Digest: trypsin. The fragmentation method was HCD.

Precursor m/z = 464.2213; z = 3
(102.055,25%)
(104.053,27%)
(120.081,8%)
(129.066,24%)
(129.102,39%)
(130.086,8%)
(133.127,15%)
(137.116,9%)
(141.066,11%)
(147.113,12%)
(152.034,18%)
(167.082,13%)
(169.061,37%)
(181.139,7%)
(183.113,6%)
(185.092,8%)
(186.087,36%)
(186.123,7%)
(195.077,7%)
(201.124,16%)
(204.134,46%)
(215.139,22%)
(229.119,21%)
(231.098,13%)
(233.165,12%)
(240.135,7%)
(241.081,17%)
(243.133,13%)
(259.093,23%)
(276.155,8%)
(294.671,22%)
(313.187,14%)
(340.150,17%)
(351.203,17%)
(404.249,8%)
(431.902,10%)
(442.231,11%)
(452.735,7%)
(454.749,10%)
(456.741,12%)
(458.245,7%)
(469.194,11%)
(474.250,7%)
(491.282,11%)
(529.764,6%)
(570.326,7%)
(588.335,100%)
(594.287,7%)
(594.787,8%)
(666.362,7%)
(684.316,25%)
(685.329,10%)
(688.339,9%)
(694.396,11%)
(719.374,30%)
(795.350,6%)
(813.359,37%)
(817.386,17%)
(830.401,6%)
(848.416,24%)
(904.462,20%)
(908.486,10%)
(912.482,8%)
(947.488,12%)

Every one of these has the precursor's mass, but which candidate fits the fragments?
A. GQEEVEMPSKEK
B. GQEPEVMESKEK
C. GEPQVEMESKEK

Candidate A: GQEEVEMPSKEK. Matched b and y fragment ions: 11 for A, 5 for B and 4 for C.

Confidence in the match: confident
Annotation: 102.055 is imm. E | 104.053 is imm. M | 129.102 is y1-H2O+ | 130.086 is y1-NH3+ | 147.113 is y1+ | 169.061 is b2-NH3+ | 186.087 is b2+ | 276.155 is y2+ | 294.671 is y5++ | 313.187 is internal-PSK | 404.249 is y3+ | 442.231 is internal-PSKE | 474.250 is y8++ | 491.282 is y4+ | 529.764 is y9-H2O++ | 570.326 is y5-H2O+ | 588.335 is y5+ | 594.287 is y10-H2O++ | 594.787 is y10-H2O++ isotope | 719.374 is y6+ | 830.401 is y7-H2O+ | 848.416 is y7+ | 947.488 is y8+